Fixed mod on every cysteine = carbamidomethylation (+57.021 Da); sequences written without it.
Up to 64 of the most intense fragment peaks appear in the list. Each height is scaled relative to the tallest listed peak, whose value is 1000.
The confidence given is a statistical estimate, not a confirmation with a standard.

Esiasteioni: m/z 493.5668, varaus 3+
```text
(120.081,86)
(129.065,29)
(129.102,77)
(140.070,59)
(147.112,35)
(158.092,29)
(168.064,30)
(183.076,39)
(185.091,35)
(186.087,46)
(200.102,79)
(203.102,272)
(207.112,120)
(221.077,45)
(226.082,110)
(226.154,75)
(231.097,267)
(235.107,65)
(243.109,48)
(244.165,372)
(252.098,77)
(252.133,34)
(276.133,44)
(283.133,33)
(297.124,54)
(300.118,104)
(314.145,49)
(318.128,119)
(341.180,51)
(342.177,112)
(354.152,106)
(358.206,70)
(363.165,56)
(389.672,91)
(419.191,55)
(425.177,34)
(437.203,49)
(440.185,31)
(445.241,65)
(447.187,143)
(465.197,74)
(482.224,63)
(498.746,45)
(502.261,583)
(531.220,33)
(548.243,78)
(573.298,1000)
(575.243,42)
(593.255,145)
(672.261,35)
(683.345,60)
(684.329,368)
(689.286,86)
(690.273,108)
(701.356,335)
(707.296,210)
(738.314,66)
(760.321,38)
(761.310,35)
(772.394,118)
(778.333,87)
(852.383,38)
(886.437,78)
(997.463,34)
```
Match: TESFQNAQAGSNPK
How sure: firm
Elemental formula: C61H95N19O24; Theoretical neutral mass: 1477.6797 Da; Matched intensity: 84%; Cleavages seen: 12 of 13; From protein: A-kinase anchor protein 1, mitochondrial (AKAP1, Q92667); Taxon: Homo sapiens; Measured neutral mass: 1477.679 Da
Matched peaks: 147.112 [y1]; 244.165 [y2]; 358.206 [y3]; 445.241 [y4]; 502.261 [y5]; 573.298 [y6]; 701.356 [y7]; 772.394 [y8]; 886.437 [y9]; 231.097 [b2]; 318.128 [b3]; 465.197 [b4]; 593.255 [b5]; 707.296 [b6]; 778.333 [b7]; 129.102 [y1-H2O]; 226.154 [y2-H2O]; 341.180 [y3-NH3]; 683.345 [y7-H2O]; 684.329 [y7-NH3]; 342.177 [y7-H2O++]; 997.463 [y10-NH3]; 498.746 [y10-H2O++]; 300.118 [b3-H2O]; 447.187 [b4-H2O]; 575.243 [b5-H2O]; 689.286 [b6-H2O]; 690.273 [b6-NH3]; 760.321 [b7-H2O]; 761.310 [b7-NH3]; 203.102 [a2]; 437.203 [a4]; 129.065 [AG internal]; 158.092 [NA-CO internal]; 186.087 [NA internal]; 200.102 [AQ internal]; 207.112 [SF-CO internal]; 235.107 [SF internal]; 243.109 [QN internal]; 276.133 [FQ internal]; 314.145 [QNA internal]; 363.165 [SFQ internal]; 120.081 [imm. F]

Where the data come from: The sample comes from Homo sapiens. Enzyme used for proteolysis: trypsin. Fragmented by HCD.